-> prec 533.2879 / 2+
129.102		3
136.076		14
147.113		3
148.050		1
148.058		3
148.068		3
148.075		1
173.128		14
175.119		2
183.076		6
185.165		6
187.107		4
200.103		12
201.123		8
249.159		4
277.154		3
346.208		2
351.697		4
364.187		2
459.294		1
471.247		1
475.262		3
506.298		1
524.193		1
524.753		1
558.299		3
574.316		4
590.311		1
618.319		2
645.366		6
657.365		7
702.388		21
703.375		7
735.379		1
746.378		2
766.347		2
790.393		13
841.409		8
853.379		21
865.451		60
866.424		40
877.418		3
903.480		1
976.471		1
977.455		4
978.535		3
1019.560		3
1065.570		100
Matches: {"SLYGLGGS[Formyl]KR": 0.70, "SLYGLGGSK[Formyl]R": 0.15}
The fragments leave the site open.
Observed mass: 1064.561 Da
Ions assigned, taking the likeliest candidate:
- immonium Y, 136.076
- a2, 173.128
- y1, 175.119
- b2, 201.123
- y7^2+, 351.697
- b3, 364.187
- y4, 475.262
- y6, 645.366
- y7, 702.388
- y8, 865.451
- y9, 978.535
- p, 1065.570

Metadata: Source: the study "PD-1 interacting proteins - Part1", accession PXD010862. Species sampled: Mus musculus. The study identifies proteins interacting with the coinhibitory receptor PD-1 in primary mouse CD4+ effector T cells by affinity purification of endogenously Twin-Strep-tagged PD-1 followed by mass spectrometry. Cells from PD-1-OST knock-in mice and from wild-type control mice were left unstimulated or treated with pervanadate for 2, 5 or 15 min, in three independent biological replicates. Sample conditions: material: CD4+ effector T cells; extract: Strep-Tactin affinity purification of PD-1 complexes. Proteins were digested with trypsin. MS used: Orbitrap Fusion Lumos. Where isotope peaks gave a fragment's charge, it was converted to its singly charged m/z.